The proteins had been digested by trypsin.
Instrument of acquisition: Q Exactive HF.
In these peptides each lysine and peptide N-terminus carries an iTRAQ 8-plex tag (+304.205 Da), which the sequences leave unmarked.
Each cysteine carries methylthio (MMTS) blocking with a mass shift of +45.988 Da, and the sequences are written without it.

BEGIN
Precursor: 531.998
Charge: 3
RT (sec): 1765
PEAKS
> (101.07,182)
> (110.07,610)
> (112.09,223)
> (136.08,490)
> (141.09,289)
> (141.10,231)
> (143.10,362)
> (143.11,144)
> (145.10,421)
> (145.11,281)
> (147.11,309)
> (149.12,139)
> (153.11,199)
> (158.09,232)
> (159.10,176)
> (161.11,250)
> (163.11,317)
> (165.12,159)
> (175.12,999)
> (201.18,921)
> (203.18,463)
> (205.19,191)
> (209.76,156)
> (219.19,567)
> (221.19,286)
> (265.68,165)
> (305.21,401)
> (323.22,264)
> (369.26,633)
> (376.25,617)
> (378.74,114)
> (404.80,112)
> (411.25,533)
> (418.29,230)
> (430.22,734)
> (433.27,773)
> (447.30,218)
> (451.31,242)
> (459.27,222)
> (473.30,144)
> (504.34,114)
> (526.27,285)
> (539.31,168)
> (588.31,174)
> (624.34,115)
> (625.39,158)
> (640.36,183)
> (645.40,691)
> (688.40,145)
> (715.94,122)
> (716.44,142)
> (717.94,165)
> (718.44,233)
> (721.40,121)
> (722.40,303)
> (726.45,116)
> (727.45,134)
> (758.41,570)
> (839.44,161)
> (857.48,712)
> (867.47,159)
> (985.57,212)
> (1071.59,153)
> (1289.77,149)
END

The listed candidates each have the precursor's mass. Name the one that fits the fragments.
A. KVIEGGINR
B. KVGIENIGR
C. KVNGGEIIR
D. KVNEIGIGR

B, i.e. KVGIENIGR.

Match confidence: 99%
Marked peaks: 112.09 [immonium R-NH3]; 158.09 [y1-NH3]; 175.12 [y1]; 305.21 [tag ion]; 369.26 [b1 2+]; 447.30 [b3 2+]; 459.27 [y4]; 588.31 [y5]; 625.39 [b6 2+]; 758.41 [y7]; 857.48 [y8]